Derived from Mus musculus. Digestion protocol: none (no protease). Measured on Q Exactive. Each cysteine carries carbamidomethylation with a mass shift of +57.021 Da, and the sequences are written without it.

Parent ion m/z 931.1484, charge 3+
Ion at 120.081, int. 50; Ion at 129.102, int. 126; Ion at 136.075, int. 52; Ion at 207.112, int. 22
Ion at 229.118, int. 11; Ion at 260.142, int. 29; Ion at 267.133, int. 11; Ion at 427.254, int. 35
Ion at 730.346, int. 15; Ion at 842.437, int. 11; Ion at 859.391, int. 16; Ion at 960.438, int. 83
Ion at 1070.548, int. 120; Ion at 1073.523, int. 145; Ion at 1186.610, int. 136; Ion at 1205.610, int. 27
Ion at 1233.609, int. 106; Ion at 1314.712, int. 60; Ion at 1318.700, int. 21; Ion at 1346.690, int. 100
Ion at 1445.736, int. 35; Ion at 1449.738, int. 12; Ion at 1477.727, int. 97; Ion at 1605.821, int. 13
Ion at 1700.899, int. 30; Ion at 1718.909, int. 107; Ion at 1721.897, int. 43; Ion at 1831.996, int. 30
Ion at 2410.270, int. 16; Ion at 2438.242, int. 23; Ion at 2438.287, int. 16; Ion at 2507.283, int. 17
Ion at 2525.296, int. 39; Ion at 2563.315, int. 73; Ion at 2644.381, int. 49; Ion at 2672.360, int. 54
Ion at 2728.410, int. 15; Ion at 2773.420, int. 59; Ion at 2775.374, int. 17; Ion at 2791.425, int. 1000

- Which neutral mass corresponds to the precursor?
  Subtract 1.00728 from the m/z and multiply the result by 3: 2790.423 Da.

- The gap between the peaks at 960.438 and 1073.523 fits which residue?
  Gap: 113.085 | Match: leucine or isoleucine (L/I) | Residue mass: 113.084

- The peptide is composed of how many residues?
  Residues: 24.

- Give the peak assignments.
  267.133 y2; 730.346 y6; 859.391 y7; 960.438 y8; 1073.523 y9; 1186.610 y10; 1314.712 y11; 1445.736 y12; 1721.897 y14; 2563.315 y22; 229.118 b2; 1070.548 b10; 1233.609 b11; 1346.690 b12; 1477.727 b13; 1605.821 b14; 1718.909 b15; 1831.996 b16; 2438.287 b21; 2525.296 b22; 2672.360 b23; 1700.899 b15-H2O; 2507.283 b22-H2O; 1205.610 a11; 1318.700 a12; 1449.738 a13; 2410.270 a21; 2644.381 a23; 2791.425 precursor; 260.142 int MK; 120.081 F immonium; 136.075 Y immonium

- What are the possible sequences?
  #1 LDLAGRDLTDYLMKILTERGYSFT | 0.98